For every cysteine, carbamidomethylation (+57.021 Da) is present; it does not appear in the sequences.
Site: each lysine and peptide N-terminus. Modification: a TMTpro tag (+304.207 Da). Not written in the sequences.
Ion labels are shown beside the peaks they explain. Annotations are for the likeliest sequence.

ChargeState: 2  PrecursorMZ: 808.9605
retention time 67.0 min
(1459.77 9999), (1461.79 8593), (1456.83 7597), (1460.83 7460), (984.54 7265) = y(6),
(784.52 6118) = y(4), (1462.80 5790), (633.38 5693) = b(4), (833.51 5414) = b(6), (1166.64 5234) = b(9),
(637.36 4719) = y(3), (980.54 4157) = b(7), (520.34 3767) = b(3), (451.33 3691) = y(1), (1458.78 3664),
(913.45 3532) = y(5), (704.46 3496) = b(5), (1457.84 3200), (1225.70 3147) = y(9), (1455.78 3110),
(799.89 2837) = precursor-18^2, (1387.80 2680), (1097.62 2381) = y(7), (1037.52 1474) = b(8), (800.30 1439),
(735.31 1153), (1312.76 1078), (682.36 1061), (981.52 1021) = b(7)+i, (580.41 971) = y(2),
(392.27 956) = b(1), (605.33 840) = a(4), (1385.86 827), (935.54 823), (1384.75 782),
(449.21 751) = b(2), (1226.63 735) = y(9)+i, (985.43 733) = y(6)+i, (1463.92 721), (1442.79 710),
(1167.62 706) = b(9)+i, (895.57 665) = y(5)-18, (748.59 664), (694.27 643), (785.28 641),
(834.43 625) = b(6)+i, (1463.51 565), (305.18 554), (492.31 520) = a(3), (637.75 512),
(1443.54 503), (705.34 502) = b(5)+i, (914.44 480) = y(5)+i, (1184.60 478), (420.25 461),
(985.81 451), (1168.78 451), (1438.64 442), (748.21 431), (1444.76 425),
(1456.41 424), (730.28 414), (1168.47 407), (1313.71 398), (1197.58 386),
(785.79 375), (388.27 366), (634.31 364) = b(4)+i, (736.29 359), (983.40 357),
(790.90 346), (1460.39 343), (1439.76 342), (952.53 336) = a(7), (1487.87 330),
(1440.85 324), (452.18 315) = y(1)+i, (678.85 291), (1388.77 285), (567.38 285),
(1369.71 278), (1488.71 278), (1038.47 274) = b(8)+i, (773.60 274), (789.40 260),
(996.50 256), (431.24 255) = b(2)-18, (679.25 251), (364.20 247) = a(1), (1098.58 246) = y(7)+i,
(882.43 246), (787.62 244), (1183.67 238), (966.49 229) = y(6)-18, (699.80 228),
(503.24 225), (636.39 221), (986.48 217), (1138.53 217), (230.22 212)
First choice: SGAIAEFGEK
Chance of being right: 99%
Modified residues: only the fixed ones
Monoisotopic mass: 1615.9067 Da
Precursor error: -0.1 ppm
Explained intensity: 49%
Bonds covered: 9 of 9
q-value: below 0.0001
From protein: Alanine--tRNA ligase (alaS, A0A291Q3J4)
Location: 648-657
Neutral mass: 1615.906 Da
Order not fixed by the main ion series: none

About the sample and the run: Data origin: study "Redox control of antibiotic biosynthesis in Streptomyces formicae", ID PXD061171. The sample under study is from Streptomyces formicae. The protease here was trypsin. Instrument: Orbitrap Eclipse, CID. Expect fragment mass errors of up to 0.5 m/z.